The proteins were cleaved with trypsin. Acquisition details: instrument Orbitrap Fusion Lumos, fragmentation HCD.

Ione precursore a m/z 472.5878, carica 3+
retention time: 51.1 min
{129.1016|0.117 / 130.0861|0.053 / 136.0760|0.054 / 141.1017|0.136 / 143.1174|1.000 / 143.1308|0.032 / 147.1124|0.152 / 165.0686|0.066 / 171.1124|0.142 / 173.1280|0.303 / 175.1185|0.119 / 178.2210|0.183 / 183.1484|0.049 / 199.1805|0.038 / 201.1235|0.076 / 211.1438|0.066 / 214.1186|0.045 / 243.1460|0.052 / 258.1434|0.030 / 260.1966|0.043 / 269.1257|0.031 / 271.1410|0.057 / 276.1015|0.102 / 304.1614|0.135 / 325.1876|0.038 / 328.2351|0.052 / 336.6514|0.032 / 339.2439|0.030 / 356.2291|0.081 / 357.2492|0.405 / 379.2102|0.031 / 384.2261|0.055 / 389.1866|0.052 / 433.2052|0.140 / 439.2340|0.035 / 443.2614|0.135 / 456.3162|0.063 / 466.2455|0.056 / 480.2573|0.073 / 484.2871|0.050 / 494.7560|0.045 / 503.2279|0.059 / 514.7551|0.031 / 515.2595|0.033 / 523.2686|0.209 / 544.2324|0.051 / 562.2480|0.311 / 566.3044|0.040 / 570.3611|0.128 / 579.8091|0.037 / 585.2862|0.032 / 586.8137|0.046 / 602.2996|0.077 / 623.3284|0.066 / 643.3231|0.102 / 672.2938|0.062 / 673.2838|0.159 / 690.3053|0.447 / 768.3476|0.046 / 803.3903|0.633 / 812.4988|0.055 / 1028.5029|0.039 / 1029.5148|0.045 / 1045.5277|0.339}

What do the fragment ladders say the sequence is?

With m/z 472.5878 and charge 3+, the precursor has a neutral mass of 1414.742 Da.

y ladder, read from the C-terminal end, beginning with water plus a proton (19.018):
y1 175.1185: +156.1007 = R
y2 304.1614: +129.0429 = E
y3 433.2052: +129.0438 = E
y4 562.2480: +129.0428 = E
y5 690.3053: +128.0573 = Q
y6 803.3903: +113.0850 = L/I
y? 1045.5277: +242.1374 = maybe E + L/I, or K + N; order not shown
Mass difference, last y ion to MH+: 370.22 = unidentified residues

b ions in order from the N-terminus, measured from a proton (1.007):
b2 171.1124: +170.1051 = maybe A + V, or G + L/I; order not shown
b3 258.1434: +87.0310 = S

Joining the ladders at b 258.1434 and y 1045.5277: 113.09 = L/I

That gives <gap 170.1051>SL<gap 242.1374>LQEEER; these steps do not settle the rest. L is written for L/I.

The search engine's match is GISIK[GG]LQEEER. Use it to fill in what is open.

The gap of 170.1051 is GI, calculated 170.106.
The gap of 242.1374 is K[GG], calculated 242.138.
Its calculated mass is 1414.742 Da, and the precursor gives 1414.742.

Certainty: firm
Fragment assignments: 143.12 is a2+, 171.11 is b2+, 173.13 is IS-CO internal, 175.12 is y1+, 201.12 is IS internal, 258.14 is b3+, 304.16 is y2+, 328.24 is IK[GG]-CO internal, 336.65 is y5-H2O++, 356.23 is IK[GG] internal, 433.21 is y3+, 443.26 is SIK[GG] internal, 484.29 is K[GG]LQ internal, 514.76 is y7-NH3++, 515.26 is y7-NH3++ isotope, 523.27 is y7++, 544.23 is y4-H2O+, 562.25 is y4+, 579.81 is y8++, 623.33 is y9++, 672.29 is y5-H2O+, 673.28 is y5-NH3+, 690.31 is y5+, 803.39 is y6+, 1028.50 is y7-NH3+, 1029.51 is y7-NH3+ isotope, 1045.53 is y7+